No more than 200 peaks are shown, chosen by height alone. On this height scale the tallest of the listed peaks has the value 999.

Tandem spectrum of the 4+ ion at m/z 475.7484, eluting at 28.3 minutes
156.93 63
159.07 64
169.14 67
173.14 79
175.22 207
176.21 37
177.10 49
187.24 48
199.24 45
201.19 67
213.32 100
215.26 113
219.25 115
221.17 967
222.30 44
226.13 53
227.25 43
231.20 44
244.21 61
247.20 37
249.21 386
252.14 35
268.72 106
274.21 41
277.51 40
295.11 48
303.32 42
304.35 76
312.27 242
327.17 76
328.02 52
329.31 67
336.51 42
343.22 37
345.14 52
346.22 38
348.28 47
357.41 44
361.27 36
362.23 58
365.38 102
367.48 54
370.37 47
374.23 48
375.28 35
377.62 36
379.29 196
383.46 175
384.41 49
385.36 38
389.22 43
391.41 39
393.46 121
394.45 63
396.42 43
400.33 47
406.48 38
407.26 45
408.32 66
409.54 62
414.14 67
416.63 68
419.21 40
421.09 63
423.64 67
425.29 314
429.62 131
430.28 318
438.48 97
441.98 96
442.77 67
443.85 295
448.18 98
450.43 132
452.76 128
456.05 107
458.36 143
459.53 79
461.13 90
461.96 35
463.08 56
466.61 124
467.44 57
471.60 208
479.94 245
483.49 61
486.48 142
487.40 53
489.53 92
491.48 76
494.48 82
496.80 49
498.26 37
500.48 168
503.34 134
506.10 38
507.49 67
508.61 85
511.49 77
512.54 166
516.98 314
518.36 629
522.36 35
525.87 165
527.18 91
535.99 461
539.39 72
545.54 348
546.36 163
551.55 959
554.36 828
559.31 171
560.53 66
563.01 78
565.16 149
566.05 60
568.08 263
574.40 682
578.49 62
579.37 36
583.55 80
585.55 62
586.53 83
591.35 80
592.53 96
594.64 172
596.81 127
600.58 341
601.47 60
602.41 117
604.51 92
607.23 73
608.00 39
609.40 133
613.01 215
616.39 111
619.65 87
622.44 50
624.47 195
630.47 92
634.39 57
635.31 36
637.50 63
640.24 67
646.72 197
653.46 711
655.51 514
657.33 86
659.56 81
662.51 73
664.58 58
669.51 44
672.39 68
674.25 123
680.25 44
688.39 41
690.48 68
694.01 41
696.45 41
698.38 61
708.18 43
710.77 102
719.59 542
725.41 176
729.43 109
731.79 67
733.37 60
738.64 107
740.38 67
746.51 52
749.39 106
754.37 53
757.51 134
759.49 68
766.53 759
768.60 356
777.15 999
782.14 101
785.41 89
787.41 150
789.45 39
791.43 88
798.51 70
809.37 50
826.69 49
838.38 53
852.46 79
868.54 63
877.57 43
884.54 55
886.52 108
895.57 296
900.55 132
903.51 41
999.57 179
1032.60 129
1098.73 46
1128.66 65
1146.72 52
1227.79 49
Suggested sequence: TFVDKYNHELVEIHR (prob. 99%)
Chemical formula: C86H130N24O25 | Theoretical neutral mass: 1898.9639 Da | Bonds covered: 14 of 14 | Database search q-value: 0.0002 | Observed mass: 1898.964 Da | Stretches of unproven order: none
Assignments: 777.15 [y12++], 221.17 [a2], 551.55 [y13+++], 554.36 [y4], 766.53 [y6], 653.46 [y5], 518.36 [y12+++], 719.59 [y11++], 655.51 [y10++], 249.21 [b2], 600.58 [y14+++], 516.98 [y8++], 425.29 [y3], 895.57 [y7], 568.08 [b9++], 312.27 [y2], 471.60 [p-H2O++++], 175.22 [y1], 624.47 [b10++], 503.34 [b8++], 1032.60 [y8], 674.25 [b11++], 729.43 [b12-H2O++], 738.64 [b12++], 213.32 [y3++], 494.48 [b8-H2O++], 591.35 [b5], 868.54 [b7], 754.37 [b6], 1146.72 [y9], 348.28 [b3], 231.20 [b2-H2O]

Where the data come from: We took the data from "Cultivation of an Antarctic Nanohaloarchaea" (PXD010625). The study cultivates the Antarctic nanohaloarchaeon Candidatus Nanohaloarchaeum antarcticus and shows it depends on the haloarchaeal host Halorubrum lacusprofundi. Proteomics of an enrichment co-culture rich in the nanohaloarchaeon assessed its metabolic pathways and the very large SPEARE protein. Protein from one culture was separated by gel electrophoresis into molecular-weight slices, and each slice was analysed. Conditions of this sample: run type: fraction series; organism: Candidatus Nanohaloarchaeum antarcticus with Halorubrum lacusprofundi (enrichment co-culture); material: cells (whole cell protein extract); extract: SDS-PAGE gel slice, in-gel trypsin digest; fraction: gel slice 95-175 kDa. Digestion protease: trypsin. Data acquired on Orbitrap Fusion Lumos. Fragment m/z values are accurate only to about 0.5.